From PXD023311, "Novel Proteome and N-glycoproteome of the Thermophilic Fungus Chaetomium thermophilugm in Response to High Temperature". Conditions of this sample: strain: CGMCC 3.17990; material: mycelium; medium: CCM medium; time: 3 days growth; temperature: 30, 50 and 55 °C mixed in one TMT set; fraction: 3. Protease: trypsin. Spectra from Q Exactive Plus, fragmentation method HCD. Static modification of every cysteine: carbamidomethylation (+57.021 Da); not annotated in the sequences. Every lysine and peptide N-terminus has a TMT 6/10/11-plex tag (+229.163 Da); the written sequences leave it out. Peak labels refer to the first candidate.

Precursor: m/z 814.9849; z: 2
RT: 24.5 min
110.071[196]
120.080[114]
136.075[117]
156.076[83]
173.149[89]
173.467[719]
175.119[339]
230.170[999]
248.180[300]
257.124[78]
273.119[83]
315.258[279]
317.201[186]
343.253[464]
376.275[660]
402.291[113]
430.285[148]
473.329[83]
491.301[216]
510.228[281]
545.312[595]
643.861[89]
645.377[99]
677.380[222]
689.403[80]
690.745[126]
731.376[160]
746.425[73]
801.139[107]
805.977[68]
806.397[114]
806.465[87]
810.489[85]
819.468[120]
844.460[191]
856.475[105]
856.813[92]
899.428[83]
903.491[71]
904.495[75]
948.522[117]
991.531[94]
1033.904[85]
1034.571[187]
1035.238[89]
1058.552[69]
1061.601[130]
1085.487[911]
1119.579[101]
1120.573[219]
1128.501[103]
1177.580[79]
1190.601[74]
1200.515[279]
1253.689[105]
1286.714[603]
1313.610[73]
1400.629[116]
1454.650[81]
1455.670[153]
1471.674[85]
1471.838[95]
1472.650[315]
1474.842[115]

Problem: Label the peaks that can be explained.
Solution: cleaved tag = 230.170 | a1 = 315.258 | b1 = 343.253 | y1 = 376.275 | y2 = 491.301 | y10++ = 643.861 | precursor-H2O++ = 805.977 | precursor-NH3++ = 806.465 | b5 = 810.489 | y6 = 819.468 | y7 = 948.522 | y8 = 1061.601 | b10 = 1253.689 | y10 = 1286.714

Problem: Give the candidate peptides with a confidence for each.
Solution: LPQLEGSAIDK, near certain, 99%